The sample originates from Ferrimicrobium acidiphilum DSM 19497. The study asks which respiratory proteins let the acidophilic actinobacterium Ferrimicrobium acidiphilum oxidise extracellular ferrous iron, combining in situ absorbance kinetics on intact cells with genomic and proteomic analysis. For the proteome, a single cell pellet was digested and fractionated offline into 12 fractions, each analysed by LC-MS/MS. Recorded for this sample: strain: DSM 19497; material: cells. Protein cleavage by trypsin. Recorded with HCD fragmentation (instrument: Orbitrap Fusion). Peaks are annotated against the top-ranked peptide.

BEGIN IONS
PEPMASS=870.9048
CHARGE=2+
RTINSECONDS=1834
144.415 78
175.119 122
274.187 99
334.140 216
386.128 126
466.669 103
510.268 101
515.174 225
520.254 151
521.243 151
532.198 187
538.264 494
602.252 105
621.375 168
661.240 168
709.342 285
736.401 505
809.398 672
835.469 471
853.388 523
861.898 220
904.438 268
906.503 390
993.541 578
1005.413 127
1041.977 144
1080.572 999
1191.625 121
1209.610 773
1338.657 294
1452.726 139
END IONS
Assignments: y10 1080.572 | y11 1209.610 | y9 993.541 | y6 736.401 | y7 835.469 | y8 906.503 | y12 1338.657 | b6-NH3 515.174 | prec-H2O^2 861.898 | b6 532.198 | y5 621.375 | b7 661.240 | b11 1005.413 | b5-NH3 386.128 | y1 175.119 | y2 274.187
Candidates, best first:
1. SGGSNEESSAVDTFVVR	99%
Error: -0.7 ppm
Cleavages seen: 10 of 16
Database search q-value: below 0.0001
Order taken from the database: S1-N5, T13-V15